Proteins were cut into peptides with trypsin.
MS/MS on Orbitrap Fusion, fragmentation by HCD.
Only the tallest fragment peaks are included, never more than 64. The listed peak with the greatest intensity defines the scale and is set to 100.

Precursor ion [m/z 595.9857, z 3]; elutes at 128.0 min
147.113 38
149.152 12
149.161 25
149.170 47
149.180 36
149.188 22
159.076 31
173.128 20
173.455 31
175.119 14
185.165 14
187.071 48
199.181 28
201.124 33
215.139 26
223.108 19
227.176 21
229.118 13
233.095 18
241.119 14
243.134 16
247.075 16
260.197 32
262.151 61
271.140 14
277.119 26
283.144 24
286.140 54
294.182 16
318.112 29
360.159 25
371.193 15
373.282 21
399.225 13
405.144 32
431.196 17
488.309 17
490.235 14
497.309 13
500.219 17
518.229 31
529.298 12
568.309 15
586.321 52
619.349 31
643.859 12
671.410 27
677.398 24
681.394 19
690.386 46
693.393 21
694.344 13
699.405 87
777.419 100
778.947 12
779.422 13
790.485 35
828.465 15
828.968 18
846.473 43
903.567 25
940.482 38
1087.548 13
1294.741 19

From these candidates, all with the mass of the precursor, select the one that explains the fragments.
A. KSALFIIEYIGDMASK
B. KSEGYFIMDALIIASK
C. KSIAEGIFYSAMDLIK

C (KSIAEGIFYSAMDLIK). Matched b and y ions per candidate: 1 for A, 1 for B and 13 for C.

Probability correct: 99%
Fragment assignments:
777.419,y7
699.405,b7
586.321,b6
690.386,y6
846.473,b8
147.113,y1
940.482,y8
405.144,internal-SAMD
260.197,y2
619.349,y5
318.112,internal-AMD
671.410,a7
360.159,internal-MDL
373.282,y3
681.394,b7-H2O
431.196,internal-AMDL
488.309,y4
371.193,internal-IAEG
828.465,b8-H2O
568.309,b6-H2O
1087.548,y9
529.298,b5